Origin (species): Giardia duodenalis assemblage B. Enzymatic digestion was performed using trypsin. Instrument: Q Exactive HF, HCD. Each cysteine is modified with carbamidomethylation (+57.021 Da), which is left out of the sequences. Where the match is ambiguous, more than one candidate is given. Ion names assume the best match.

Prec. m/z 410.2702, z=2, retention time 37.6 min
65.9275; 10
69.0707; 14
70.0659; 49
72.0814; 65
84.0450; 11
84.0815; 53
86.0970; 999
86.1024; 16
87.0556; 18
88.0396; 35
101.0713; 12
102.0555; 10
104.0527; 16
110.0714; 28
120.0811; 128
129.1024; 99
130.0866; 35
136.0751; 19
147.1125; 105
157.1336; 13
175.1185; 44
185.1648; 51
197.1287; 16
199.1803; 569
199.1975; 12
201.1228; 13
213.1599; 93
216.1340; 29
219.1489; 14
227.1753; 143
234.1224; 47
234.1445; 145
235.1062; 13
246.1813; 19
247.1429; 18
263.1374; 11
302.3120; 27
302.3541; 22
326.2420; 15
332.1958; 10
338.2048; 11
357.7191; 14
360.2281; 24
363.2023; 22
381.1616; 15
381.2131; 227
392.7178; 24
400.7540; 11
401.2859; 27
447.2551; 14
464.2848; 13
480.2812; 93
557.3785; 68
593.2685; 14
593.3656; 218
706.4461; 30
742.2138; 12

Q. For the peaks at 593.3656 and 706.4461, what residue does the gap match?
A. The gap comes to 113.0805. The residue that fits is leucine or isoleucine (L/I), residue mass 113.0841.

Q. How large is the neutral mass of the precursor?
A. 818.526 Da, i.e. (m/z − 1.00728) × 2.

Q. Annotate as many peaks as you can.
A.
147.11 y1
234.14 y2
381.21 y3
480.28 y4
593.37 y5
706.45 y6
227.18 b2
129.10 y1-18
130.09 y1-17
216.13 y2-18
363.20 y3-18
199.18 a2
185.16 int IV-28
213.16 int IV
219.15 int VF-28
235.11 int FS
247.14 int VF
326.24 int IIV
360.23 int IVF
72.08 imm(V)
84.08 imm(K-17)
86.10 imm(L/I)
120.08 imm(F)

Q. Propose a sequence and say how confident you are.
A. LIIVFSK 0.99

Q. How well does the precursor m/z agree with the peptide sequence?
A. The calculated value is m/z 410.2706, and the resulting error is -0.9 ppm.

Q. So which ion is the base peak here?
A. The peak at m/z 86.0970 belongs to imm(L/I), i.e. the immonium ion of leucine or isoleucine.

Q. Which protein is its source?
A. Pyruvate kinase (QR46_0195, A0A132P076), residues 425 to 431.

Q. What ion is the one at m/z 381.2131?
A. The peak at m/z 381.2131 is y3: the last 3 residues (FSK), charge 1+.